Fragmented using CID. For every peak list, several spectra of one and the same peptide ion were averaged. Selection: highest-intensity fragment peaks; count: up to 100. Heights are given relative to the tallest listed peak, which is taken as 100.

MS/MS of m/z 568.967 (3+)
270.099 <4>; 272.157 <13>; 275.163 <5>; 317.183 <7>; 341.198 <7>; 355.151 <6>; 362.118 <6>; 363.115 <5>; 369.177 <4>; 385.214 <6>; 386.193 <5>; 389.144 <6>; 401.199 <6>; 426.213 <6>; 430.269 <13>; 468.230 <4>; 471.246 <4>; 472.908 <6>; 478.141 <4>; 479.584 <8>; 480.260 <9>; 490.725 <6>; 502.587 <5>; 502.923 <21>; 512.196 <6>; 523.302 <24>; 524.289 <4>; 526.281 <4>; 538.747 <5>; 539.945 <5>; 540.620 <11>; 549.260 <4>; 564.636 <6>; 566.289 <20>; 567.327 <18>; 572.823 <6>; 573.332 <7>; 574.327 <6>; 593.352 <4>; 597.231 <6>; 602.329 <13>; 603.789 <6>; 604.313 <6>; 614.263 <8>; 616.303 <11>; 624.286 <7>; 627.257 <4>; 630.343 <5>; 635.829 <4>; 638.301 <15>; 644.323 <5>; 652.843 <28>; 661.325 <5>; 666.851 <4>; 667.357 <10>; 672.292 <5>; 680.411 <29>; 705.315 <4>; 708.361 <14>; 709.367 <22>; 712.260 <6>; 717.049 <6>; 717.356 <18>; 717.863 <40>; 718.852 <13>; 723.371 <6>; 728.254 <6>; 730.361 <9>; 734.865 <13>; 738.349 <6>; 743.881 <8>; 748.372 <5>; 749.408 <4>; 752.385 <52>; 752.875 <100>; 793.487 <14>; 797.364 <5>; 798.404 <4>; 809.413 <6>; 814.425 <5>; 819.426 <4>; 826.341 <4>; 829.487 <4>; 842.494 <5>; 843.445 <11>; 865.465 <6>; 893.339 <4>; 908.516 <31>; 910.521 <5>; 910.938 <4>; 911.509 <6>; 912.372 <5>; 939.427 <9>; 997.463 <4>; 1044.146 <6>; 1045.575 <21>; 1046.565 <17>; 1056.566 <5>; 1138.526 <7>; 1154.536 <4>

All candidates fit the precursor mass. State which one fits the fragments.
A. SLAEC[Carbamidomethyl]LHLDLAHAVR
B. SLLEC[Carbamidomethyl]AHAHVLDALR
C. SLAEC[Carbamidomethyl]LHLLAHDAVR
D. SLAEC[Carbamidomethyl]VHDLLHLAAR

SLAEC[Carbamidomethyl]VHDLLHLAAR, candidate D.

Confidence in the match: 99%
Explained peaks: 317.183 is y3 +AAR, 430.269 is y4 +L, 567.327 is y5 +H, 680.411 is y6 +L, 793.487 is y7 +L, 908.516 is y8 +D, 1045.575 is y9 +H, 572.823 is y10++ +V, 652.843 is y11++ +C[Carbamidomethyl], 717.356 is y12++ +E, 752.875 is y13++ +A, 809.413 is y14++ +L, 539.945 is y14+++, 272.157 is b3 +SLA, 401.199 is b4 +E, 912.372 is b8, 1138.526 is b10 +LL, 638.301 is b11++ +H, 730.361 is b13++ +LA, 644.323 is y11-NH3++, 708.361 is y12-H2O++, 743.881 is y13-H2O++, 389.144 is int EC[Carbamidomethyl]V, 573.332 is y10++ 13C, 1046.565 is y9 13C